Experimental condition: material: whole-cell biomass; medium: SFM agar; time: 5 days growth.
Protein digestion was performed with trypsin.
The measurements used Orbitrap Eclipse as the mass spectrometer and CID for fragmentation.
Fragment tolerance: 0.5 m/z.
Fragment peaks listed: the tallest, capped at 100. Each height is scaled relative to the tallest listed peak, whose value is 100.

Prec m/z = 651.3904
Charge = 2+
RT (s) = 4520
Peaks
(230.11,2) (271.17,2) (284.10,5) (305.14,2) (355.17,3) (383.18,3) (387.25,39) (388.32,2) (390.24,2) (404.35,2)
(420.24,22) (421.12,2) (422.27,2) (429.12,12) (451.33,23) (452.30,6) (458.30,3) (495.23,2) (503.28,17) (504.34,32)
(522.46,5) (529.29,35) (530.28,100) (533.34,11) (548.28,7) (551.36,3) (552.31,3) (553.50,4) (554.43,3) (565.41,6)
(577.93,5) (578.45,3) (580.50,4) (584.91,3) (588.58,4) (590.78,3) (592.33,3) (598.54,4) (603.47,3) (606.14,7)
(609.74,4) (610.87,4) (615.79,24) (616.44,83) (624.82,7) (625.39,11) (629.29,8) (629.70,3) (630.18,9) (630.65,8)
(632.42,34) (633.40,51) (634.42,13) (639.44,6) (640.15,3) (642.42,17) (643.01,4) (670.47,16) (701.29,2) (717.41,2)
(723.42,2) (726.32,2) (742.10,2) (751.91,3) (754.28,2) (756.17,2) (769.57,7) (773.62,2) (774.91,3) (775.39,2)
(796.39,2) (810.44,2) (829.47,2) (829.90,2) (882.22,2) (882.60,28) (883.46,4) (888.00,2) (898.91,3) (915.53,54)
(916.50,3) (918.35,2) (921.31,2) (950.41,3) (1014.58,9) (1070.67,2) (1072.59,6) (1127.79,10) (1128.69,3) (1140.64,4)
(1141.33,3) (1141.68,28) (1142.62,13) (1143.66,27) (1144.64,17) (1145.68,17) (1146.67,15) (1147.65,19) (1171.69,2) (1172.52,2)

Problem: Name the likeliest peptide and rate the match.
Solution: (tmtpro)-DIVPADVLR
Est. probability: 98%

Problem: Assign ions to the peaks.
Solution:
387.25 → y3
388.32 → y3 13C
420.24 → b1
421.12 → b1 13C
533.34 → b2
632.42 → b3
642.42 → parent-H2O 2+
670.47 → y6
769.57 → y7
882.60 → y8
883.46 → y8 13C
915.53 → b6
916.50 → b6 13C
1014.58 → b7
1127.79 → b8
1128.69 → b8 13C

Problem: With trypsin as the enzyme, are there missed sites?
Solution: No, none.

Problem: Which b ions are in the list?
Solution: b1, b2, b3, b6, b7 and b8.